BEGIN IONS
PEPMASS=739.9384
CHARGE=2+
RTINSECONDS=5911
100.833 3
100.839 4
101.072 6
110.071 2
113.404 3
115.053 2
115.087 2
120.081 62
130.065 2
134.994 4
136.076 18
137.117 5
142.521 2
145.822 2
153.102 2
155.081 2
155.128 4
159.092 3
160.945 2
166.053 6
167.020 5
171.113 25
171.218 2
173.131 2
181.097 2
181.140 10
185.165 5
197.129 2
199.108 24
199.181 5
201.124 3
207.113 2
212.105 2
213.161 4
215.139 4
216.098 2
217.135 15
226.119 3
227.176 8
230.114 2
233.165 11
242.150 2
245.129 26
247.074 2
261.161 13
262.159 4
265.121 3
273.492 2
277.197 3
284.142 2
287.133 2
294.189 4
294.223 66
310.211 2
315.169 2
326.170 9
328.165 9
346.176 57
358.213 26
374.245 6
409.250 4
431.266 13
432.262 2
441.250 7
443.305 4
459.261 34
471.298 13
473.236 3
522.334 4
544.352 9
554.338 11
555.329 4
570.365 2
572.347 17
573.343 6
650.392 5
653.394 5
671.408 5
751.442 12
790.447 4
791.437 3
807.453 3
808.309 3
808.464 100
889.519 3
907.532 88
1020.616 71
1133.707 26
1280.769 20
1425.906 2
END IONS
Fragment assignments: imm. Q (101.07); imm. F (120.08); a2 (171.11); b2-H2O (181.10); y1 (181.14); int(LV-CO) (185.17); b2 (199.11); int(LL-CO) (199.18); int(TQ-H2O) (212.11); int(LV) (213.16); int(PF-CO) (217.14); int(LL) (227.18); int(TQ) (230.11); int(FL-CO) (233.17); int(QI) (242.15); int(PF) (245.13); int(FL) (261.16); y2-NH3 (277.20); y2 (294.22); b3-H2O (328.17); b3 (346.18); int(PFL) (358.21); int(FLL) (374.25); y3 (409.25); a4 (431.27); b4-H2O (441.25); b4 (459.26); int(PFLL) (471.30); y4 (522.33); a5 (544.35); b5-H2O (554.34); int(PFLLV) (570.37); b5 (572.35); y5 (650.39); b6 (671.41); y6 (751.44); y7-H2O (790.45); y7-NH3 (791.44); y7 (808.46); y8-H2O (889.52); y8 (907.53); y9 (1020.62); y10 (1133.71); y11 (1280.77)
Peptide matches:
1. TPFLLVGTQIDLR(+6) (prob. 99%)
Monoisotopic mass: 1477.8600 Da; Precursor error: +1.5 ppm; Share of listed intensity explained: 84%; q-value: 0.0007; Species: Homo sapiens

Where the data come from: Material from Homo sapiens was analysed. Conditions of this sample: strain: SNU-1; material: cells; health: stomach cancer; fraction: fraction 7. The peptides result from digestion with trypsin. The spectra come from Q Exactive, and fragmentation was by HCD.